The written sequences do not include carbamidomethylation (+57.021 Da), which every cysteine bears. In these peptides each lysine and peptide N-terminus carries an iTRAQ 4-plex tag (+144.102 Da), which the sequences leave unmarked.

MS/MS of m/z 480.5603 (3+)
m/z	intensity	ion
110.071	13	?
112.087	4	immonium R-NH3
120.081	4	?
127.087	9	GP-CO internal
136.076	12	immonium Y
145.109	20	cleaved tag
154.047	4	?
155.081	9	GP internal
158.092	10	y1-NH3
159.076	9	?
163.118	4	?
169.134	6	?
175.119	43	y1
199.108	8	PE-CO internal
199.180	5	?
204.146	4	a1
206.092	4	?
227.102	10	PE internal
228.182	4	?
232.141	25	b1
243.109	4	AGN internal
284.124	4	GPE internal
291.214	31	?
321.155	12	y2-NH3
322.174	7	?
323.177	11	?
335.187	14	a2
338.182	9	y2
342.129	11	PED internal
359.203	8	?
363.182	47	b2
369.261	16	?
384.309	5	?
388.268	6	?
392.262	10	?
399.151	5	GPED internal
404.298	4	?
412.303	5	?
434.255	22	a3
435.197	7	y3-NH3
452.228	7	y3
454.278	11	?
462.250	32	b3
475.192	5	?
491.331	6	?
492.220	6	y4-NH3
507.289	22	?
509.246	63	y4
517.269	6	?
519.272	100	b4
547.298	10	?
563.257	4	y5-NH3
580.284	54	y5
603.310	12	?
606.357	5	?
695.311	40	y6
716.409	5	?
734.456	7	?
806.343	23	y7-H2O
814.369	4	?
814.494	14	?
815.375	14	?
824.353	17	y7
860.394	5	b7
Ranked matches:
1. SMVGPEDAGNYR | secure
Intensity explained: 70% | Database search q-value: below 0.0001 | Observed mass: 1438.659 Da

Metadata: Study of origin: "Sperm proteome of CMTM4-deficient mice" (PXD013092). Material from Mus musculus was analysed. Sample conditions: material: sperm; itraq mix: Cmtm4 knockout and wild type. Proteolysis: trypsin. Acquisition was done on Q Exactive.